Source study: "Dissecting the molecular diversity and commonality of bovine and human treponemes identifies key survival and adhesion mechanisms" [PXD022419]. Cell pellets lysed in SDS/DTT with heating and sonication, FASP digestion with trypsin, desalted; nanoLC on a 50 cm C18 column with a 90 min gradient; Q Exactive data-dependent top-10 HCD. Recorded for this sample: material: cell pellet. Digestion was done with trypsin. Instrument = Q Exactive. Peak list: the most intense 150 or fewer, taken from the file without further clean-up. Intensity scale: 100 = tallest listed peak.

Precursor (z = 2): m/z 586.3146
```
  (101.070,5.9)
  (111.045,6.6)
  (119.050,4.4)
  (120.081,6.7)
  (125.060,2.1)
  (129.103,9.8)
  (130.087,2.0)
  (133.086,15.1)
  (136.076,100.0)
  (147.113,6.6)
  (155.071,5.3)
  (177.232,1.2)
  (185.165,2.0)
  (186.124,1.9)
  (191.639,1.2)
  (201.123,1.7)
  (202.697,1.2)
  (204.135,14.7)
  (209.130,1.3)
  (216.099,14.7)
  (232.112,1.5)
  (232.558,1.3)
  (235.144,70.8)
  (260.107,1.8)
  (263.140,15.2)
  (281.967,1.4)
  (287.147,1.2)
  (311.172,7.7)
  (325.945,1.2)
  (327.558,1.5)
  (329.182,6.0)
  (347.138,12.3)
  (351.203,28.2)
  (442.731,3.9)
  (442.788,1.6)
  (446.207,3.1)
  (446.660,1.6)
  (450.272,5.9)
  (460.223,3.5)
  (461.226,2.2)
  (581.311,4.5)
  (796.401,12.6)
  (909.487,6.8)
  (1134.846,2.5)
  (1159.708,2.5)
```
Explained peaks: 147.113 [y1]; 204.135 [y2]; 351.203 [y3]; 450.272 [y4]; 581.311 [y5]; 796.401 [y7]; 909.487 [y8]; 263.140 [b2]; 129.103 [y1-H2O]; 130.087 [y1-NH3]; 186.124 [y2-H2O]; 235.144 [a2]; 201.123 [int. IS]; 216.099 [int. SQ]; 232.112 [int. QM-CO]; 260.107 [int. QM]; 311.172 [int. ISQ-H2O]; 329.182 [int. ISQ]; 347.138 [int. SQM]; 446.207 [int. SQMV]; 460.223 [int. ISQM]; 101.070 [imm. Q]; 120.081 [imm. F]; 136.076 [imm. Y]; 461.226 [int. ISQM M+1]
Best match: YVISQMVFGK (prob. 99%)
Modified residues: none
Calculated mass: 1170.6107 Da
Error: +3.4 ppm
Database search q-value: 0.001
Neutral mass: 1170.615 Da
Peptide ends: one end was not made by the enzyme